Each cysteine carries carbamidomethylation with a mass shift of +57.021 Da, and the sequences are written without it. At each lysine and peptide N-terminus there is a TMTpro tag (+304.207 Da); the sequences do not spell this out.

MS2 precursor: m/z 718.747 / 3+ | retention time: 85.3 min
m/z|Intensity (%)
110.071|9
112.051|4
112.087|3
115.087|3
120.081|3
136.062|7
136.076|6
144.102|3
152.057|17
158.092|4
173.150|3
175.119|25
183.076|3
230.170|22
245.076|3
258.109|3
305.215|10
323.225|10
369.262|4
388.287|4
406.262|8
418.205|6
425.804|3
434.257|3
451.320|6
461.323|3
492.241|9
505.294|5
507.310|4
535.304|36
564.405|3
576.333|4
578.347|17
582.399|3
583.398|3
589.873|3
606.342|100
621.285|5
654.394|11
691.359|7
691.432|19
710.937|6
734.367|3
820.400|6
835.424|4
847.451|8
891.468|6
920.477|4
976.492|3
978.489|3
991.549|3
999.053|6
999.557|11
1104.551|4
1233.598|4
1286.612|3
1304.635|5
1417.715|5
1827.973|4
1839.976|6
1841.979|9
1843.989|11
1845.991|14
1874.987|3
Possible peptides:
1. KLAEQELIETSER	very high, 99%
PTMs: only the fixed ones; Formula: C81[13C]14H162N20[15N]4O31; Theoretical neutral mass: 2153.2189 Da; Bonds covered: 10 of 12; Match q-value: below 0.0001; Stretches of unproven order: T10-E12
Peak assignments:
112.087: immonium R-NH3
158.092: y1-NH3
175.119: y1
305.215: intact tag
369.262: b1++
425.804: b2++
461.323: b3++
492.241: y4
589.873: b5++
621.285: y5
654.394: b6++
710.937: b7++
734.367: y6
847.451: y7
976.492: y8
1104.551: y9
1233.598: y10
1286.612: y11-H2O
1304.635: y11
1417.715: y12

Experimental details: Sample organism: Homo sapiens. The peptides come from proteins digested with trypsin. Instrument: Orbitrap Exploris 480; fragmentation: HCD.